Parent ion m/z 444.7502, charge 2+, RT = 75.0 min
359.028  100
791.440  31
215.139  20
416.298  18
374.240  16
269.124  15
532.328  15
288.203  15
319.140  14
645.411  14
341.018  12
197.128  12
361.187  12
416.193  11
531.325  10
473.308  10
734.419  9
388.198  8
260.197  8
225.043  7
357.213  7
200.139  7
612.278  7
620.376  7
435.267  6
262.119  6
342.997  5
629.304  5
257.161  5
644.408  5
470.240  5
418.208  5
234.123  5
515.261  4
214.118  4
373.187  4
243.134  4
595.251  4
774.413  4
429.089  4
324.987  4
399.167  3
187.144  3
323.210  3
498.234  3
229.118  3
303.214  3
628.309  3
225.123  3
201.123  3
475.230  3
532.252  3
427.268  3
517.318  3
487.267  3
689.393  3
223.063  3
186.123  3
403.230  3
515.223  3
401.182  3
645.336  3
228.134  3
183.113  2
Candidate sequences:
1. PGNFVNIK - very strong, 99%
Elemental formula: C41H65N11O11
Monoisotopic mass: 887.4865 Da
Precursor error: -0.7 ppm
Bonds covered: 6 of 7
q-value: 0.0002
From protein: Dihydroorotate dehydrogenase, electron transfer subunit (pyrDII, Q8KB48)
Position in protein: 40-47
Stretches of unproven order: I7-K8
Assignments: 260.197 = y2; 374.240 = y3; 473.308 = y4; 620.376 = y5; 734.419 = y6; 791.440 = y7; 269.124 = b3; 416.193 = b4; 515.261 = b5; 629.304 = b6; 357.213 = y3-NH3; 774.413 = y7-NH3; 399.167 = b4-NH3; 498.234 = b5-NH3; 612.278 = b6-NH3; 388.198 = a4; 487.267 = a5; 319.140 = int. GNF; 361.187 = int. NFV; 418.208 = int. GNFV; 475.230 = int. NFVN

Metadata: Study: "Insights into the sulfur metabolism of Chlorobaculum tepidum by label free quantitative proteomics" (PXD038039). Species of origin: Chlorobaculum tepidum TLS. Experimental condition: material: whole cell lysate; time: 40 hours post incubation. Digestion was done with trypsin. Fragmentation used: HCD.